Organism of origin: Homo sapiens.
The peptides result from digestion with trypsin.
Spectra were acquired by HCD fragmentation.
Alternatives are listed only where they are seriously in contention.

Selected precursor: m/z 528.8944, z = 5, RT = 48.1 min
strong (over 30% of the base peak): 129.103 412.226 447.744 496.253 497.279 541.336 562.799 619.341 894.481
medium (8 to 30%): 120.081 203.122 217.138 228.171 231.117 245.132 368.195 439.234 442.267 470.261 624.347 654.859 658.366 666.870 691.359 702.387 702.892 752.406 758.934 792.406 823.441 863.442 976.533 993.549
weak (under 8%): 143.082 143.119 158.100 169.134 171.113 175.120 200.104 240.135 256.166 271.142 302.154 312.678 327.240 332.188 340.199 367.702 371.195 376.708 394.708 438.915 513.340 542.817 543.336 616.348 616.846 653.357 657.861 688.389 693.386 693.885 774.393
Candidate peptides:
#1 VKVDVPNKFGFTALMVAAQKGYTR | firm, 99%
Calculated mass: 2639.4258 Da
Explained intensity: 84%
Bond coverage: 17 of 23
Source protein: Fibronectin type 3 and ankyrin repeat domains protein 1 (FANK1, Q8TC84)
Observed mass: 2639.436 Da
Order not shown by the fragments: V1-K2, P6-G10, Y22-T23
Marked peaks: 120.081 = Imm-F; 143.082 = internal-AA; 143.119 = internal-VA-28; 171.113 = internal-VA; 175.120 = y1; 200.104 = internal-AQ; 203.122 = internal-MV-28; 217.138 = internal-LM-28; 228.171 = b2; 231.117 = internal-MV; 245.132 = internal-LM; 271.142 = internal-AAQ; 302.154 = internal-MVA; 312.678 = y5(2+); 327.240 = b3; 340.199 = internal-PNK; 367.702 = y6-18(2+); 368.195 = y6-17(2+); 376.708 = y6(2+); 412.226 = y7(2+); 439.234 = y3; 442.267 = b4; 447.744 = y8(2+); 496.253 = y4; 497.279 = y9(2+); 513.340 = a5; 541.336 = b5; 542.817 = b10(2+); 562.799 = y10(2+); 616.348 = b11(2+); 616.846 = b11(2+) isotope; 619.341 = y11(2+); 624.347 = y5; 654.859 = y12(2+); 657.861 = b12-18(2+); 666.870 = b12(2+); 691.359 = internal-PNKFGF; 693.386 = b13-18(2+); 693.885 = b13-18(2+) isotope; 702.387 = b13(2+); 702.892 = b13(2+) isotope; 752.406 = y6; 758.934 = b14(2+); 823.441 = y7; 894.481 = y8; 993.549 = y9